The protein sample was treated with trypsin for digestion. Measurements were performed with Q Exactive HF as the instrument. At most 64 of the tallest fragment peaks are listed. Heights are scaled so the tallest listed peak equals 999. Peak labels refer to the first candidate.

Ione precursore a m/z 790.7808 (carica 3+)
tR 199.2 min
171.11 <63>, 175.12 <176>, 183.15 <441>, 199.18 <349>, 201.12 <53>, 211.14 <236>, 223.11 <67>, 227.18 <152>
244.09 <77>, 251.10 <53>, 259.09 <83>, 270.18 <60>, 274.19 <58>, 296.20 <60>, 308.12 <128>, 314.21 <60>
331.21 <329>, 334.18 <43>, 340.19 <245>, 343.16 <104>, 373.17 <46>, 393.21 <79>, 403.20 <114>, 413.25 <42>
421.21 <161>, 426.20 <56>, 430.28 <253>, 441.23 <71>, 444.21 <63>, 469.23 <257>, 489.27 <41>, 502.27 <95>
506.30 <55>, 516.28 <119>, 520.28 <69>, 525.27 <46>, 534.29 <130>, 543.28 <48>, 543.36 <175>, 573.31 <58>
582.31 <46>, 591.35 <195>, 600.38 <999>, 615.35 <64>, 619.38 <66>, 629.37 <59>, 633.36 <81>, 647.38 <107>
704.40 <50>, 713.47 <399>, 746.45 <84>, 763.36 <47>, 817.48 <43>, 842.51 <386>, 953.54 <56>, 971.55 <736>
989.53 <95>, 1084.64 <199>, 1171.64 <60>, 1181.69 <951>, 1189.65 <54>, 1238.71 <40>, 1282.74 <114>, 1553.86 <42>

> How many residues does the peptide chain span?
The peptide is 23 residues long.

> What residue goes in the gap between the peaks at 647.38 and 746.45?
The distance between the peaks is 99.07, which fits the residue mass of valine (V), 99.07.

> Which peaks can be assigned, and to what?
175.12 -> y_1 +R, 274.19 -> y_2 +V, 331.21 -> y_3 +G, 430.28 -> y_4 +V, 543.36 -> y_5 +L, 600.38 -> y_6 +G, 713.47 -> y_7 +I, 842.51 -> y_8 +E, 971.55 -> y_9 +E, 1084.64 -> y_10 +I, 1181.69 -> y_11 +P, 591.35 -> y_11++, 1282.74 -> y_12 +T, 1553.86 -> y_15 +GDV, 534.29 -> b_5, 647.38 -> b_6 +I, 746.45 -> b_7 +V, 817.48 -> b_8 +A, 989.53 -> b_10 +GD, 1189.65 -> b_12 +VT, 413.25 -> y_4-NH3, 953.54 -> y_9-H2O, 633.36 -> y_12-NH3++, 296.20 -> b_3-H2O, 516.28 -> b_5-H2O, 629.37 -> b_6-H2O, 1171.64 -> b_12-H2O, 506.30 -> a_5, 619.38 -> a_6, 171.11 -> internal-GI, 183.15 -> internal-PI-CO, 201.12 -> internal-VT, 211.14 -> internal-PI, 244.09 -> internal-AGD, 259.09 -> internal-EE, 270.18 -> internal-GIV, 334.18 -> internal-YGI, 340.19 -> internal-PIE, 343.16 -> internal-VAGD, 373.17 -> internal-GDVT, 421.21 -> internal-VTYG, 441.23 -> internal-TPIE, 469.23 -> internal-PIEE, 582.31 -> internal-PIEEI

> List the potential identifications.
- LVTYGIVAGDVTPIEEIGLVGVR - good
- LVTYGIVAGDVTPIEEIGVIGVR - speculative
Another sequence also explains some of the peaks.

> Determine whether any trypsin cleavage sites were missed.
No.